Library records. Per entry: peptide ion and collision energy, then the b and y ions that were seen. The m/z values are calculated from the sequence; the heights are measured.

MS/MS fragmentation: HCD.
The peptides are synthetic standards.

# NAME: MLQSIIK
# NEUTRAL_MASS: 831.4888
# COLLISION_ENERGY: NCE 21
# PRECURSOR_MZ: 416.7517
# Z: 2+
#m/z (Th)	Int.	assignment
147.113	130	y1+
245.132	360	b2+
260.197	60	y2+
351.231	50	y6++
373.190	60	b3+
373.281	30	y3+
460.222	20	b4+
460.313	180	y4+
588.372	999	y5+
686.391	30	b6+
701.456	649	y6+
//

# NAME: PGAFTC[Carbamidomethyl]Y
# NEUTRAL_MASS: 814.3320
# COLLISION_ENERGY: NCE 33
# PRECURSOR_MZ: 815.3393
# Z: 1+
#m/z (Th)	Int.	assignment
155.081	470	b2+
182.081	30	y1+
226.119	999	b3+
342.112	769	y2+
373.187	230	b4+
443.159	220	y3+
474.235	200	b5+
590.228	60	y4+
634.265	70	b6+
//

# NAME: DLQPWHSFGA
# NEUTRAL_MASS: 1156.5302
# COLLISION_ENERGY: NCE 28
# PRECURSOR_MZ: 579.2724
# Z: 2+
#m/z (Th)	Int.	assignment
147.076	120	y2+
229.118	370	b2+
294.145	20	y3+
357.177	170	b3+
401.188	70	y7++
465.217	30	y8++
518.236	160	y5+
704.315	50	y6+
801.368	999	y7+
929.426	30	y8+
1011.468	30	b8+
//

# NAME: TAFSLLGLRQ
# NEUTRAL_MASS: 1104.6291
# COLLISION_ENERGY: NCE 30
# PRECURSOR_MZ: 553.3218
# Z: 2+
#m/z (Th)	Int.	assignment
147.076	759	y1+
173.092	509	b2+
303.178	160	y2+
320.160	140	b3+
407.193	110	b4+
416.262	100	y3+
467.279	100	y8++
473.283	999	y4+
586.367	919	y5+
786.483	819	y7+
933.552	719	y8+
959.567	120	b9+
//

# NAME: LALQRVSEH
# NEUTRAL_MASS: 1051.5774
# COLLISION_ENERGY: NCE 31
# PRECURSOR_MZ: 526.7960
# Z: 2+
#m/z (Th)	Int.	assignment
156.077	999	y1+
185.128	290	b2+
285.119	80	y2+
298.213	30	b3+
341.224	60	b6++
372.151	100	y3+
378.193	40	y6++
434.735	370	y7++
470.254	430	y8++
471.220	40	y4+
582.372	60	b5+
627.321	90	y5+
681.441	60	b6+
755.379	200	y6+
768.473	90	b7+
868.464	310	y7+
897.515	679	b8+
939.501	100	y8+
//

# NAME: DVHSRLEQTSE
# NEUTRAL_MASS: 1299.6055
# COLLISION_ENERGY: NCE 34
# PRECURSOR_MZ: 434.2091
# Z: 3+
#m/z (Th)	Int.	assignment
148.060	999	y1+
215.103	70	b2+
235.092	200	y2+
298.151	80	b5++
352.162	230	b3+
354.693	80	b6++
419.214	390	b7++
475.233	30	y8++
483.244	709	b8++
533.767	170	b9++
577.283	10	b10++
595.295	90	b5+
708.379	30	b6+
837.421	170	b7+
965.480	80	b8+
//

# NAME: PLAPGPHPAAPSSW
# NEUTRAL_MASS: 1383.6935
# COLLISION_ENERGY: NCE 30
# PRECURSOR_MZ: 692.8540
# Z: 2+
#m/z (Th)	Int.	assignment
205.097	310	y1+
211.144	909	b2+
282.181	839	b3+
292.129	410	y2+
455.251	110	b10++
476.214	519	y4+
547.251	130	y5+
552.267	130	y11++
590.809	140	b13++
670.367	260	b7+
715.341	340	y7+
838.457	100	b9+
909.494	619	b10+
1006.474	110	y10+
1093.579	160	b12+
1103.527	999	y11+
1174.564	470	y12+
1180.611	180	b13+
1287.648	110	y13+
//

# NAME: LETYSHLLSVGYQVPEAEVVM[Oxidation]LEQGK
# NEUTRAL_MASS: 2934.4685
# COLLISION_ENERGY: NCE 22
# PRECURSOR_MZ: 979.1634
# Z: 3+
#m/z (Th)	Int.	assignment
204.134	50	y2+
243.134	25	b2+
332.193	50	y3+
461.235	37	y4+
574.320	37	y5+
673.337	974	y12++
682.348	37	b12++
721.355	75	y6+
722.871	112	y13++
746.378	400	b13++
786.901	112	y14++
795.912	475	b14++
820.423	87	y7+
844.420	25	b7+
896.943	37	y16++
919.492	62	y8+
944.478	25	b17++
957.504	125	b8+
989.993	12	y18++
1008.999	50	b18++
1044.536	50	b9+
1048.534	87	y9+
1058.533	25	b19++
1119.571	50	y10+
1143.604	125	b10+
1181.585	25	b21++
1200.626	75	b11+
1248.614	25	y11+
1302.649	25	b23++
1345.667	999	y12+
1363.689	62	b12+
1444.735	50	y13+
1491.748	87	b13+
1590.816	312	b14+
//

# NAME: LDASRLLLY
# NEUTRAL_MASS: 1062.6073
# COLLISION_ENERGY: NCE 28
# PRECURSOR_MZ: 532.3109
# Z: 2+
#m/z (Th)	Int.	assignment
182.081	719	y1+
229.118	360	b2+
295.165	380	y2+
300.155	30	b3+
328.690	60	b6++
385.232	180	b7++
441.774	50	b8++
543.289	80	b5+
656.373	240	b6+
677.434	30	y5+
764.466	130	y6+
769.457	999	b7+
835.504	649	y7+
882.541	759	b8+
950.531	400	y8+
//

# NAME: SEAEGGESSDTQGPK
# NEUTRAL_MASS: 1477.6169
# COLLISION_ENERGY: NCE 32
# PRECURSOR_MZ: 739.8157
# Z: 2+
#m/z (Th)	Int.	assignment
217.082	729	b2+
244.166	60	y2+
288.119	440	b3+
301.187	160	y3+
417.162	110	b4+
429.246	60	y4+
530.293	140	y5+
531.205	40	b6+
531.739	20	y11++
631.778	90	y13++
645.320	90	y6+
660.247	40	b7+
732.352	220	y7+
819.384	589	y8+
948.427	170	y9+
1005.448	340	y10+
1062.470	999	y11+
1191.512	270	y12+
1262.550	160	y13+
//

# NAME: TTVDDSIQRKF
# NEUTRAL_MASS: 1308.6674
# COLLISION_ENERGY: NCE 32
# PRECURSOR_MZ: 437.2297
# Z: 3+
#m/z (Th)	Int.	assignment
166.086	160	y1+
203.103	390	b2+
289.674	20	y4++
294.181	80	y2+
346.216	70	y5++
389.732	420	y6++
447.246	509	y7++
450.282	270	y3+
504.759	999	y8++
554.293	729	y9++
578.341	939	y4+
604.817	250	y10++
691.425	310	y5+
778.457	529	y6+
893.484	480	y7+
1008.511	799	y8+
1107.579	20	y9+
//

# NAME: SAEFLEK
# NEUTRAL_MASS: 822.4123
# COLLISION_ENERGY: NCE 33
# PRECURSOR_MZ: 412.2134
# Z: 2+
#m/z (Th)	Int.	assignment
147.113	646	y1+
159.076	999	b2+
276.155	858	y2+
288.119	172	b3+
389.239	696	y3+
435.187	30	b4+
536.308	777	y4+
665.350	959	y5+
736.388	333	y6+
//